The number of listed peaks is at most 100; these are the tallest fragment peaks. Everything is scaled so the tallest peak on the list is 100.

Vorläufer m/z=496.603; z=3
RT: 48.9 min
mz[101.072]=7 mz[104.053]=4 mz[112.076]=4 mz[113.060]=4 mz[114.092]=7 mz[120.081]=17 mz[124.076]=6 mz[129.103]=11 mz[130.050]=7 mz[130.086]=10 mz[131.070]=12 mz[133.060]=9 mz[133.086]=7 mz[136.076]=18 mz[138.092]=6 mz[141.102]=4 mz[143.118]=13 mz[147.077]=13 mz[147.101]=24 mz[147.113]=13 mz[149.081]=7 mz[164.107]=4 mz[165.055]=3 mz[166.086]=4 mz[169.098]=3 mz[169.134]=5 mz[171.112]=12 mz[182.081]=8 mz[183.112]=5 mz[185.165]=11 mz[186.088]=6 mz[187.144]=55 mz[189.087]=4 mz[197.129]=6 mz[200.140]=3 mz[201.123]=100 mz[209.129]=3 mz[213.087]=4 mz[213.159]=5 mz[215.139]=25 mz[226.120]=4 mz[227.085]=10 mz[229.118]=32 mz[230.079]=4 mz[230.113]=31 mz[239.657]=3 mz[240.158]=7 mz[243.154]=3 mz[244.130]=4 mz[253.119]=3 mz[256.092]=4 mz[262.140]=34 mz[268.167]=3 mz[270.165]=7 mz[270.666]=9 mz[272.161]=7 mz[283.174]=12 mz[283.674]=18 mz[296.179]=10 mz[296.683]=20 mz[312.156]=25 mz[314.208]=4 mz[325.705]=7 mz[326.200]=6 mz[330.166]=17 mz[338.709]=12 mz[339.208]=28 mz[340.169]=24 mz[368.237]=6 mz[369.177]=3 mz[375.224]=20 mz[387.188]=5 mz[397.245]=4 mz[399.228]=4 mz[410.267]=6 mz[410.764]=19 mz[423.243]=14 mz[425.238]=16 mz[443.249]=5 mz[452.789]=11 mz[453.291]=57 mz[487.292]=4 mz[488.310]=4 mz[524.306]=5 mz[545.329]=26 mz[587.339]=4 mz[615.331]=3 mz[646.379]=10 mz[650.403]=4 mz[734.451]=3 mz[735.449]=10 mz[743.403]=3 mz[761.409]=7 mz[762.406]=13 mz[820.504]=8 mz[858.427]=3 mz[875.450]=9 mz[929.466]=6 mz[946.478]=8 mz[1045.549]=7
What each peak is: y1-H2O at 129.10, y1-NH3 at 130.09, y1 at 147.11, a2 at 201.12, b2 at 229.12, y2-H2O at 244.13, y2 at 262.14, int(TGL) at 272.16, b3-H2O at 312.16, int(TIV) at 314.21, b3 at 330.17, y3 at 375.22, int(DTGL) at 387.19, b4-H2O at 425.24, b4 at 443.25, y4 at 488.31, b5-H2O at 524.31, y5 at 545.33, y6 at 646.38, y7-H2O at 743.40, y7 at 761.41, y8-NH3 at 858.43, y8 at 875.45, y9-NH3 at 929.47, y9 at 946.48, y10 at 1045.55
Candidate: DLTIVANDTGLIDK, probability 0.99
Chemical formula: C64H110N16O24 | Calculated monoisotopic mass: 1486.7879 Da | Precursor neutral mass: 1486.787 Da

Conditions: Digestion was done with trypsin. MS2 spectra: HCD, acquired on Q Exactive HF.